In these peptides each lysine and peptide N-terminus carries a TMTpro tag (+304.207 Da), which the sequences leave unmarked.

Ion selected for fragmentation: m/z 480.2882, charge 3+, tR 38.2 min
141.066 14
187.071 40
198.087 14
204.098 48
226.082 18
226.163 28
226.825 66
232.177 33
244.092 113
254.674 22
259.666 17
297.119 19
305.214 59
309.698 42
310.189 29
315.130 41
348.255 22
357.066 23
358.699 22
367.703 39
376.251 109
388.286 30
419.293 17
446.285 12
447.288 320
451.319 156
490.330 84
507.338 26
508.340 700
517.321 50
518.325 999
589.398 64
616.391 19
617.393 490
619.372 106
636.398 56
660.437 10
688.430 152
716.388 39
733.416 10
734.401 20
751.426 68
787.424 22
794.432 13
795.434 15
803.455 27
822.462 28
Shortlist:
1) AAAVAN[+0.9840]QGK - firm, 99%
Chemical formula: C50[13C]14H109N13[15N]4O19
Calculated mass: 1437.8437 Da
Precursor mass error: -0.6 ppm
Share of listed intensity explained: 88%
Cleavages seen: 8 of 8
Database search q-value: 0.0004
Matched peaks: 451.319 = y1; 226.163 = y1++; 508.340 = y2; 254.674 = y2++; 636.398 = y3; 751.426 = y4; 822.462 = y5; 376.251 = b1; 447.288 = b2; 518.325 = b3; 617.393 = b4; 688.430 = b5; 803.455 = b6; 619.372 = y3-NH3; 310.189 = y3-NH3++; 733.416 = y4-H2O; 734.401 = y4-NH3; 367.703 = y4-NH3++; 348.255 = a1; 419.293 = a2; 490.330 = a3; 589.398 = a4; 660.437 = a5; 187.071 = internal AN[+0.9840]; 244.092 = internal N[+0.9840]Q; 315.130 = internal AN[+0.9840]Q; 305.214 = intact tag

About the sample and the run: Digest: trypsin. The instrument was Orbitrap Fusion Lumos.